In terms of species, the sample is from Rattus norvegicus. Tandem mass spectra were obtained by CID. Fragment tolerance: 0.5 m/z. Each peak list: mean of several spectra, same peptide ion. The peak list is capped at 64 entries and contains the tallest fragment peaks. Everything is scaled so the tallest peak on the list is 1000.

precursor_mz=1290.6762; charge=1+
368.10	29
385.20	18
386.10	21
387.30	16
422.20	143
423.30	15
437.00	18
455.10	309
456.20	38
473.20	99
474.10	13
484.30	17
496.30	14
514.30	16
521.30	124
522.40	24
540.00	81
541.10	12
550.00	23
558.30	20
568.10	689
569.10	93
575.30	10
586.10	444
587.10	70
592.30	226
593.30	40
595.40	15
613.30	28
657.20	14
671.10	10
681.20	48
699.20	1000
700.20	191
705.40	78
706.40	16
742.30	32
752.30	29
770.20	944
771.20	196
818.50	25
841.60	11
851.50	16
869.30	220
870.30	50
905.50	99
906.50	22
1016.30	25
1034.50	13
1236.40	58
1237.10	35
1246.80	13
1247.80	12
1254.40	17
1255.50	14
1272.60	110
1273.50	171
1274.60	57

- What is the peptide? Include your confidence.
  C[+39.9949]IESLIAVFQK [high]

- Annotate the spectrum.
  422.20  y3
423.30  y3+i
455.10  b4-H2O
456.20  b4-H2O+i
473.20  b4
474.10  b4+i
521.30  y4
522.40  y4+i
568.10  b5-H2O
569.10  b5-H2O+i
586.10  b5
587.10  b5+i
592.30  y5
593.30  y5+i
681.20  b6-H2O
699.20  b6
700.20  b6+i
705.40  y6
706.40  y6+i
752.30  b7-H2O
770.20  b7
771.20  b7+i
818.50  y7
869.30  b8
870.30  b8+i
905.50  y8
906.50  y8+i
1272.60  p-H2O
1273.50  p-NH3

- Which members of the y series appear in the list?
  y3, y4, y5, y6, y7 and y8.